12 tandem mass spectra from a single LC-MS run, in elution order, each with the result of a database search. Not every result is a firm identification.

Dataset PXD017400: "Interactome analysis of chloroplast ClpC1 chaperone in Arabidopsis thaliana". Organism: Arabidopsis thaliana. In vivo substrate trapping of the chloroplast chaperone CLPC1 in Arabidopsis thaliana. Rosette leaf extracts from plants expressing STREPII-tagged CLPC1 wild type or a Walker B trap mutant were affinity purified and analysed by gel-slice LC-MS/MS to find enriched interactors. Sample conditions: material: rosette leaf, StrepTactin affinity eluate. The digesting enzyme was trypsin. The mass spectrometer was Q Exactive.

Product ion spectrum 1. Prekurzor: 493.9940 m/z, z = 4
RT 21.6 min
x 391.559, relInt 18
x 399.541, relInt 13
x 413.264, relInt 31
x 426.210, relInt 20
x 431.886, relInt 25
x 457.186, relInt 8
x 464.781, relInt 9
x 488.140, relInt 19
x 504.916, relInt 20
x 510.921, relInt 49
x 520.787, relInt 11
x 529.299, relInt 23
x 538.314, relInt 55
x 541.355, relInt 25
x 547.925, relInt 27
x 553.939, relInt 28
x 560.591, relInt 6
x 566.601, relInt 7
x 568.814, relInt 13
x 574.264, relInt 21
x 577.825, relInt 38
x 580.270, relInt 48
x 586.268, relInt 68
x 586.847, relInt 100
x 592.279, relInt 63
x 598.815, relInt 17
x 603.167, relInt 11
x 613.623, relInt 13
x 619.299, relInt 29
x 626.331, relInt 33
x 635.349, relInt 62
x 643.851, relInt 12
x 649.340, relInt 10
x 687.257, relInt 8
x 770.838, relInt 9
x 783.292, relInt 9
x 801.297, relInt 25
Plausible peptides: unidentified

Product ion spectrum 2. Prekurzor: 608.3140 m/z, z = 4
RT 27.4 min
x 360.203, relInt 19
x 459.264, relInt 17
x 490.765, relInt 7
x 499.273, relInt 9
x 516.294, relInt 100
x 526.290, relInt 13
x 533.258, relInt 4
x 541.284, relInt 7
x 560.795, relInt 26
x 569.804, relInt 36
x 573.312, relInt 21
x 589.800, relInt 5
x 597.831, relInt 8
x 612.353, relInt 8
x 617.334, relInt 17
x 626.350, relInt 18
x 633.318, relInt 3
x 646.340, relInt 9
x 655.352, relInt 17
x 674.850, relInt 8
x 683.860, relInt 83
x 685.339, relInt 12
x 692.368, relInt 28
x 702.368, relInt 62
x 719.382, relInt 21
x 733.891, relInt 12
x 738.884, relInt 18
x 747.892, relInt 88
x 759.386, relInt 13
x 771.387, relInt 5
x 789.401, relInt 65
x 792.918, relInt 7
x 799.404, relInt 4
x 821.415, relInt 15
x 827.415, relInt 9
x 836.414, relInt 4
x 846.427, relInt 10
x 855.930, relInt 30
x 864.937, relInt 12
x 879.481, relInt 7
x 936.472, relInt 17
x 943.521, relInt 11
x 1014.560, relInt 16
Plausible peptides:
1. RLTGK[Carbamidomethyl]HETASIDQFSWGVANR (0.35)
2. RLTGKH[Carbamidomethyl]ETASIDQFSWGVANR (0.15)
3. RLTGKHE[Carbamidomethyl]TASIDQFSWGVANR (0.15)
4. [Carbamidomethyl]-RLTGKHETASIDQFSWGVANR (0.05)
5. something else (0.30)
Same sequence; the site is what is uncertain.
Peaks accounted for under the best match:
| m/z | ion |
|---|---|
| 360.203 | y3+ |
| 459.264 | y4+ |
| 490.765 | b8++ |
| 516.294 | y5+ |
| 526.290 | b9++ |
| 560.795 | b10-H2O++ |
| 569.804 | b10++ |
| 617.334 | b11-H2O++ |
| 626.350 | b11++ |
| 674.850 | b12-H2O++ |
| 683.860 | b12++ |
| 685.339 | y6-NH3+ |
| 702.368 | y6+ |
| 738.884 | b13-H2O++ |
| 747.892 | b13++ |
| 771.387 | y7-H2O+ |
| 789.401 | y7+ |
| 821.415 | b14++ |
| 855.930 | b15-H2O++ |
| 864.937 | b15++ |
| 879.481 | b7+ |
| 936.472 | y8+ |

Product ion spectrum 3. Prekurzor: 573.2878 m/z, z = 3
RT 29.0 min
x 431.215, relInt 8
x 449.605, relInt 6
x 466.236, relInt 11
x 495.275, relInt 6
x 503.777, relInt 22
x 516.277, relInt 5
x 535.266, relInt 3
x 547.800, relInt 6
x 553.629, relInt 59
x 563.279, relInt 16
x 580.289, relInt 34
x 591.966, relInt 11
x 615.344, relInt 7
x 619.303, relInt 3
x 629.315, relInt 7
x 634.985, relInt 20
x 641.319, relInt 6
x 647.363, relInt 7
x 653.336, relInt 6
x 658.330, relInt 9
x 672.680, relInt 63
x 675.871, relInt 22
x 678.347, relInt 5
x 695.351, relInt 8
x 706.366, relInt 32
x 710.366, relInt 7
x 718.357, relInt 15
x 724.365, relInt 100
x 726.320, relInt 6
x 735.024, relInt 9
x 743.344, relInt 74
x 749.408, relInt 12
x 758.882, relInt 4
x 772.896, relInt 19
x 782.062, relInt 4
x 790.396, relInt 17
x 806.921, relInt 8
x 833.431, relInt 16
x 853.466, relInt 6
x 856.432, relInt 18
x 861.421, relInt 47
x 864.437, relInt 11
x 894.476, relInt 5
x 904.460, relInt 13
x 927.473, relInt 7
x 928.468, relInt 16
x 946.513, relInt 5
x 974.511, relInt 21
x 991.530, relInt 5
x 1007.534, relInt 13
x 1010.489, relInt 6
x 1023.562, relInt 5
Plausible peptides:
1. YRDQLNALYNYGAR as its M+1 isotope (0.90)
Explained intensity: 34%; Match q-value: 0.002
Peaks accounted for:
| m/z | ion |
|---|---|
| 431.215 | b7++ |
| 466.236 | y4+ |
| 580.289 | y5+ |
| 658.330 | b5-H2O+ |
| 726.320 | y6-NH3+ |
| 743.344 | y6+ |
| 790.396 | b6+ |
| 833.431 | a7+ |
| 856.432 | y7+ |
| 861.421 | b7+ |
| 927.473 | y8+ |
| 928.468 | y8+ iso1 |
| 946.513 | a8+ |
| 974.511 | b8+ |

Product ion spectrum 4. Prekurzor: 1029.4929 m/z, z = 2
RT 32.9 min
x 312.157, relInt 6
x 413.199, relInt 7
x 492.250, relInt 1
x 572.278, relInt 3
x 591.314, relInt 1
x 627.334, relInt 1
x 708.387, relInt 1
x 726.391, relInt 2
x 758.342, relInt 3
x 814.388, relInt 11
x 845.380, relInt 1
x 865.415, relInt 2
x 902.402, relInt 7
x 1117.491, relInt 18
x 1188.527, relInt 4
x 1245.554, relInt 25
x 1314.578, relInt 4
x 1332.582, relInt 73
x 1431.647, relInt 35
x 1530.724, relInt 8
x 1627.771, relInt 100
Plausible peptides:
1. DLTTPVVSGASQGSGEYFSR (0.99)
Mass error: +0.5 ppm; Explained intensity: 98%; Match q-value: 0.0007
Peaks accounted for:
| m/z | ion |
|---|---|
| 312.157 | b3-H2O+ |
| 413.199 | b4-H2O+ |
| 572.278 | y4+ |
| 627.334 | b6+ |
| 708.387 | b7-H2O+ |
| 758.342 | y6+ |
| 814.388 | y16++ |
| 845.380 | y7+ |
| 902.402 | y8+ |
| 1117.491 | y10+ |
| 1188.527 | y11+ |
| 1245.554 | y12+ |
| 1314.578 | y13-H2O+ |
| 1332.582 | y13+ |
| 1431.647 | y14+ |
| 1530.724 | y15+ |
| 1627.771 | y16+ |

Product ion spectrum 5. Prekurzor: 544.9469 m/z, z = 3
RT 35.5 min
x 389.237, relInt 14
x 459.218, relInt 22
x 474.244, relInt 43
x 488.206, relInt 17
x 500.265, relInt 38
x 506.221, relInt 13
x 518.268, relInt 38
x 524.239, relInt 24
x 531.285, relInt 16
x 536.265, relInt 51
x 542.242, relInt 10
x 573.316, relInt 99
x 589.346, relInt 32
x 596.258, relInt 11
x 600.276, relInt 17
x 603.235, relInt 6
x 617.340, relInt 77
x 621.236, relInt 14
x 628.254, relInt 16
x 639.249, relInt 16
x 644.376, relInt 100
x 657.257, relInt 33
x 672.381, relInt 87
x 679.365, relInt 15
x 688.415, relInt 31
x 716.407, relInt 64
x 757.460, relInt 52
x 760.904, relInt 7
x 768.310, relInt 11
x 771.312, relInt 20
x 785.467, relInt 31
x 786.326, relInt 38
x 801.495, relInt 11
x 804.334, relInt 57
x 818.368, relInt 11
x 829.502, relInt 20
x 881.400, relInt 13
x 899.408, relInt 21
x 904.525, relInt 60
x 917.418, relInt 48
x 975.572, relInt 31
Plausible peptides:
1. RPYTVVLFDEIEK with an aluminium ion in place of three protons (+23.958 Da); the site is not settled (0.90)
Protein's organism: Arabidopsis thaliana
Peaks accounted for:
| m/z | ion |
|---|---|
| 389.237 | y3+ |
| 459.218 | y7++ |
| 500.265 | b4-H2O+ |
| 518.268 | b4+ |
| 524.239 | y4-H2O+ |
| 542.242 | y4+ |
| 589.346 | a5+ |
| 617.340 | b5+ |
| 639.249 | y5-H2O+ |
| 657.257 | y5+ |
| 688.415 | a6+ |
| 716.407 | b6+ |
| 786.326 | y6-H2O+ |
| 801.495 | a7+ |
| 804.334 | y6+ |
| 829.502 | b7+ |
| 899.408 | y7-H2O+ |
| 917.418 | y7+ |

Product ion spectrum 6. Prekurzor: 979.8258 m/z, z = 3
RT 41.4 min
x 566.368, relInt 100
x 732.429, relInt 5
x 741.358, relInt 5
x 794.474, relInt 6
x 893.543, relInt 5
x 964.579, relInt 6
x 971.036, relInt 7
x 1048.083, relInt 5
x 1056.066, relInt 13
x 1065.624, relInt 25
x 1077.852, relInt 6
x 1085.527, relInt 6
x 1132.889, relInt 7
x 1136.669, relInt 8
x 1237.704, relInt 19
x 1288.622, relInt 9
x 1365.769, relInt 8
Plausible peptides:
1. AVAAEADLDTEEDLEQTATAVLDPPKPK (0.90)
Mass error: +1.8 ppm; Explained intensity: 74%; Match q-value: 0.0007
Peaks accounted for:
| m/z | ion |
|---|---|
| 566.368 | y5+ |
| 794.474 | y7+ |
| 893.543 | y8+ |
| 964.579 | y9+ |
| 1065.624 | y10+ |
| 1136.669 | y11+ |
| 1237.704 | y12+ |
| 1365.769 | y13+ |

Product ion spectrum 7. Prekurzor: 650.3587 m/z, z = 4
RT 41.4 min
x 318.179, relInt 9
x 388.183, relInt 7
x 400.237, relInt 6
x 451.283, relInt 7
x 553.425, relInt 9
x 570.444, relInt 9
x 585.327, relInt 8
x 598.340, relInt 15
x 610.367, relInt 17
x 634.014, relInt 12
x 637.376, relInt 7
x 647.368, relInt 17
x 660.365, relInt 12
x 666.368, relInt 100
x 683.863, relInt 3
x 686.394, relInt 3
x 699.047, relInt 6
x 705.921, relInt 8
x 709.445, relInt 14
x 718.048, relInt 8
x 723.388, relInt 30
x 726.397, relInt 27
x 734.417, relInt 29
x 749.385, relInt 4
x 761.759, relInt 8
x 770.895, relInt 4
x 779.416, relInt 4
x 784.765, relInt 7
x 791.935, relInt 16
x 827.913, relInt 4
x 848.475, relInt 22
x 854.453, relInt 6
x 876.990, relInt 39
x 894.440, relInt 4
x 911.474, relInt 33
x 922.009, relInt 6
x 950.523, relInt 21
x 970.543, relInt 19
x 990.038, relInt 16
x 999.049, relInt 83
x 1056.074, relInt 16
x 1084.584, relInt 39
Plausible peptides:
1. VFAIGNPFGLDH[Carbamidomethyl]TLTTGVISGLRR (0.30)
2. VFAIGNPFGLD[Carbamidomethyl]HTLTTGVISGLRR (0.05)
3. something else (0.65)
Same sequence; the site is what is uncertain.
Peaks accounted for under the best match:
| m/z | ion |
|---|---|
| 318.179 | b3+ |
| 634.014 | y17+++ |
| 637.376 | y12++ |
| 666.368 | y18+++ |
| 723.388 | y20+++ |
| 734.417 | y13++ |
| 784.765 | y22+++ |
| 791.935 | y14++ |
| 848.475 | y15++ |
| 876.990 | y16++ |
| 950.523 | y17++ |
| 990.038 | y18-H2O++ |
| 999.049 | y18++ |
| 1056.074 | y19++ |
| 1084.584 | y20++ |

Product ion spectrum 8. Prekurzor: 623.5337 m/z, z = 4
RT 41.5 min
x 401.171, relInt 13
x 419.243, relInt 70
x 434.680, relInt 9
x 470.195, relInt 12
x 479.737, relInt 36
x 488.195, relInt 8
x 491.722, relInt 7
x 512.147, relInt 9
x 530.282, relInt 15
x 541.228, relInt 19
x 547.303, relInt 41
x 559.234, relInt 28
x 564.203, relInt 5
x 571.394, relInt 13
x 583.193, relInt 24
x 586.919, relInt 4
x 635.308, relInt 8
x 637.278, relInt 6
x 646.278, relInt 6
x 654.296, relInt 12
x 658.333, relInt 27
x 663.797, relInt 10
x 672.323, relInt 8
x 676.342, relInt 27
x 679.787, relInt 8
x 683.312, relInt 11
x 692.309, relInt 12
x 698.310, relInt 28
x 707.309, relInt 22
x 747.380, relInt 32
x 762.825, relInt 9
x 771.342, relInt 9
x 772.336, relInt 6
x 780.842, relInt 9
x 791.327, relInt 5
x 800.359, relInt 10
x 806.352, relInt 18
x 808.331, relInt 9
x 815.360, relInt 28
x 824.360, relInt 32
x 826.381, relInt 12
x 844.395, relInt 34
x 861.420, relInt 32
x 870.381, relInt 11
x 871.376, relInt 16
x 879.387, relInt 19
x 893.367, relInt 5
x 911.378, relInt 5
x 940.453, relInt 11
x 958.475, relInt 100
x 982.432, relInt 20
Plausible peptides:
1. SAAEEALQSFSGVTMPNAEQPFR with an aluminium ion in place of three protons (+23.958 Da) (unlocalised) (0.40)
2. something else (0.60)
Peaks accounted for:
| m/z | ion |
|---|---|
| 419.243 | y3+ |
| 479.737 | y8++ |
| 512.147 | b5+ |
| 530.282 | y4-NH3+ |
| 547.303 | y4+ |
| 583.193 | b6+ |
| 658.333 | y5-H2O+ |
| 676.342 | y5+ |
| 747.380 | y6+ |
| 844.395 | y7-NH3+ |
| 861.420 | y7+ |
| 893.367 | b9-H2O+ |
| 911.378 | b9+ |
| 940.453 | y8-H2O+ |
| 958.475 | y8+ |

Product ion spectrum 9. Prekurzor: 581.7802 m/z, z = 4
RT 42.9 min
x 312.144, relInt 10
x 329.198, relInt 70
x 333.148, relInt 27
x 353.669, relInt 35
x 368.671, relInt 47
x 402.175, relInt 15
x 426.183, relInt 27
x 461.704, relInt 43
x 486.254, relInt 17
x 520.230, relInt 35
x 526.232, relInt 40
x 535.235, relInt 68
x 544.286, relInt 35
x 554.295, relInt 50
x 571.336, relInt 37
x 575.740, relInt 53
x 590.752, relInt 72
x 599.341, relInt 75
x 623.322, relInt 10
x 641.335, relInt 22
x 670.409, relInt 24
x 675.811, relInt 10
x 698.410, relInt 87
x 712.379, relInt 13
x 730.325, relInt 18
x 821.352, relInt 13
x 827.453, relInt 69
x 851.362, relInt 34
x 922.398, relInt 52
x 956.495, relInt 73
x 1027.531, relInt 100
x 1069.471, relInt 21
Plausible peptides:
1. KIDELVEEAVEFADASPQPGR plus an aluminium ion in place of three protons (+23.958 Da), site not determined (0.90)
Peaks accounted for:
| m/z | ion |
|---|---|
| 329.198 | y3+ |
| 426.183 | y8++ |
| 461.704 | y9++ |
| 486.254 | b4+ |
| 526.232 | y10-H2O++ |
| 535.235 | y10++ |
| 590.752 | y11-H2O++ |
| 599.341 | b5+ |
| 623.322 | y6-H2O+ |
| 641.335 | y6+ |
| 675.811 | y13-H2O++ |
| 698.410 | b6+ |
| 712.379 | y7+ |
| 827.453 | b7+ |
| 851.362 | y8+ |
| 922.398 | y9+ |
| 956.495 | b8+ |
| 1027.531 | b9+ |
| 1069.471 | y10+ |

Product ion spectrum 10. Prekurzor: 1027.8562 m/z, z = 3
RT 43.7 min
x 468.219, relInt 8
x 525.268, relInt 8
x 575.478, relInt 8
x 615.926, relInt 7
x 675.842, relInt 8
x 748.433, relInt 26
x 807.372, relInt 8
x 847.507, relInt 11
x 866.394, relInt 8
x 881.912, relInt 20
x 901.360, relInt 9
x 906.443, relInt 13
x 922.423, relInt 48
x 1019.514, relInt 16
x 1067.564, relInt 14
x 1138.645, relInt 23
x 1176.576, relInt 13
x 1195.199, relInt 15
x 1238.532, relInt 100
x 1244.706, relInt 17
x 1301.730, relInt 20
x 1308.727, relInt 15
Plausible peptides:
1. VVDLAHLVASKWPGAEAVGSGDPLEDFC[Propionamide]K (0.35)
2. something else (0.65)
Peaks accounted for:
| m/z | ion |
|---|---|
| 468.219 | y3+ |
| 525.268 | internal PGAEAV |
| 748.433 | b7+ |
| 807.372 | y6-H2O+ |
| 847.507 | b8+ |
| 881.912 | y17++ |
| 922.423 | y7+ |
| 1238.532 | y11+ |
| 1301.730 | b12-H2O+ |

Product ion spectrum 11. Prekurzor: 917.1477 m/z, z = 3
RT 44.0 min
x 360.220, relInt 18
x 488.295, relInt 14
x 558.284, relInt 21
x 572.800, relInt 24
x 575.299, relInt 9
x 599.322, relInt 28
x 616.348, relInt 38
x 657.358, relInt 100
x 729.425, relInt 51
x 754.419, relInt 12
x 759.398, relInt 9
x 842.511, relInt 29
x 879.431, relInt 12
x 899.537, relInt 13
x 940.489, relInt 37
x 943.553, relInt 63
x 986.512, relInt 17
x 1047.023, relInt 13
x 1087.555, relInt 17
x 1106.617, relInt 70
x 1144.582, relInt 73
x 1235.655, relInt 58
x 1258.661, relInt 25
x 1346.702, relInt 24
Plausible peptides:
1. K[Carbamidomethyl]VSGEVPWFGIEQEYTLLQQNVK (0.30)
2. [Carbamidomethyl]-KVSGEVPWFGIEQEYTLLQQNVK (0.30)
3. KVSGE[Carbamidomethyl]VPWFGIEQEYTLLQQNVK (0.10)
4. something else (0.30)
Same sequence; the site is what is uncertain.
Peaks accounted for under the best match:
| m/z | ion |
|---|---|
| 360.220 | y3+ |
| 558.284 | b5+ |
| 572.800 | b10++ |
| 599.322 | y5-NH3+ |
| 616.348 | y5+ |
| 657.358 | b6+ |
| 729.425 | y6+ |
| 754.419 | b7+ |
| 842.511 | y7+ |
| 940.489 | b8+ |
| 943.553 | y8+ |
| 1047.023 | y17++ |
| 1087.555 | b9+ |
| 1106.617 | y9+ |
| 1144.582 | b10+ |
| 1235.655 | y10+ |
| 1346.702 | y11-NH3+ |

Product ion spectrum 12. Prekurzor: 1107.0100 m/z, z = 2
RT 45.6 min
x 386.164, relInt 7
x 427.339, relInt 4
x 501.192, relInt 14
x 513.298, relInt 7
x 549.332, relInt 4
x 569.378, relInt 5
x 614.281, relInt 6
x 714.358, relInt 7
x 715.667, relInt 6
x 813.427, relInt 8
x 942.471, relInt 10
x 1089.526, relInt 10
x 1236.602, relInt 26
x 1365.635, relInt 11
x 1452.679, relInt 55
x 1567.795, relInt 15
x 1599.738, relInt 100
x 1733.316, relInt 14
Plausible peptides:
1. [Formyl]-NKDDIFSEFFEVSNPSGPR (0.80)
2. NK[Formyl]DDIFSEFFEVSNPSGPR (0.10)
Same sequence; the site is what is uncertain.
Protein's organism: Arabidopsis thaliana
Peaks accounted for under the best match:
| m/z | ion |
|---|---|
| 386.164 | b3+ |
| 501.192 | b4+ |
| 614.281 | b5+ |
| 714.358 | y7+ |
| 813.427 | y8+ |
| 942.471 | y9+ |
| 1089.526 | y10+ |
| 1236.602 | y11+ |
| 1365.635 | y12+ |
| 1452.679 | y13+ |
| 1599.738 | y14+ |